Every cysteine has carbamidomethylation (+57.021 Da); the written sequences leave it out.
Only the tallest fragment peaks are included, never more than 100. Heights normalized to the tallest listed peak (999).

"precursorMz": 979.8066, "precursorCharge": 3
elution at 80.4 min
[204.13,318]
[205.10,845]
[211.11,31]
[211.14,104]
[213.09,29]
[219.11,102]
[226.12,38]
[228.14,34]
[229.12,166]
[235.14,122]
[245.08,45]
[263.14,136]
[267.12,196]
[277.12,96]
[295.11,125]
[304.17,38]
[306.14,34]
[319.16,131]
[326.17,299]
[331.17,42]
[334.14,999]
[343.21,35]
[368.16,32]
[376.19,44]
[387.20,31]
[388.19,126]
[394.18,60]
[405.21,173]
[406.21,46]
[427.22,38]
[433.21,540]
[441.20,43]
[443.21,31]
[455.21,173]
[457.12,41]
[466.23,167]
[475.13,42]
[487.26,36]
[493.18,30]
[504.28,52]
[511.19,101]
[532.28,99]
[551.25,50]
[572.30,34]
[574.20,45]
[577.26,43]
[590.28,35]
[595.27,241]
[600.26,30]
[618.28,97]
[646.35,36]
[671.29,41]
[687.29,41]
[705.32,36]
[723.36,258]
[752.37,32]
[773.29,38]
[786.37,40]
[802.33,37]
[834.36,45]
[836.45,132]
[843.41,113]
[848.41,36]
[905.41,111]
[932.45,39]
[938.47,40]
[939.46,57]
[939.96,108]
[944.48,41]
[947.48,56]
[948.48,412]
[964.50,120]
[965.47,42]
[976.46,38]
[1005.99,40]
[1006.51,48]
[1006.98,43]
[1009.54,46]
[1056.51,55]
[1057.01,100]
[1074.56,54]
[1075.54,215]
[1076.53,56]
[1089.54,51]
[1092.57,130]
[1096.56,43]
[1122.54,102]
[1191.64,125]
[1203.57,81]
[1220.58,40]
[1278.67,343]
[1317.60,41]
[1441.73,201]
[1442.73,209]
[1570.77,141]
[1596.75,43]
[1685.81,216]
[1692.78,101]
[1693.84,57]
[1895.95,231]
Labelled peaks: y2 204.13, y3 319.16, y4 466.23, y5 595.27, y6 723.36, y7 836.45, y8 964.50, y9 1092.57, y10 1191.64, y11 1278.67, y12 1441.73, y13 1570.77, y14 1685.81, y14^2 843.41, y16 1895.95, y16^2 948.48, y17^2 1005.99, y18^2 1056.51, y20^2 1203.57, b2 205.10, b3 334.14, b4 433.21, b5 532.28, y5-H2O 577.26, y8-NH3 947.48, y9-H2O 1074.56, y9-NH3 1075.54, y16-H2O^2 939.46, y16-NH3^2 939.96, a3 306.14, a4 405.21, a5 504.28, int(EV-H2O) 211.11, int(PI) 211.14, int(DP) 213.09, int(VQ) 228.14, int(EV) 229.12, int(VY-CO) 235.14, int(DE) 245.08, int(VY) 263.14, int(YM-CO) 267.12, int(FE) 277.12, int(YM) 295.11, int(DPI) 326.17, int(FEV) 376.19, int(VYM) 394.18, int(TDPI) 427.22, int(DPID) 441.20, int(PIDE) 455.21, int(YMTD) 511.19, int(PIDEY) 618.28, y18^2 iso1 1057.01, y12 iso1 1442.73
Top candidate: GFEVVYMTDPIDEYSVQQLKEFDGK (highly likely, 90%)
Modifications: none
Molecular formula: C133H197N29O44S
Theoretical neutral mass: 2936.3790 Da
Precursor error: +6.5 ppm
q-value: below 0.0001
Taxon: Dreissena polymorpha

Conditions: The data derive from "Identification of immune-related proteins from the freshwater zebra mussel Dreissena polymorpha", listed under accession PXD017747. Derived from Dreissena polymorpha. Proteins were subjected to digestion with trypsin. Analysis was carried out on Q Exactive HF.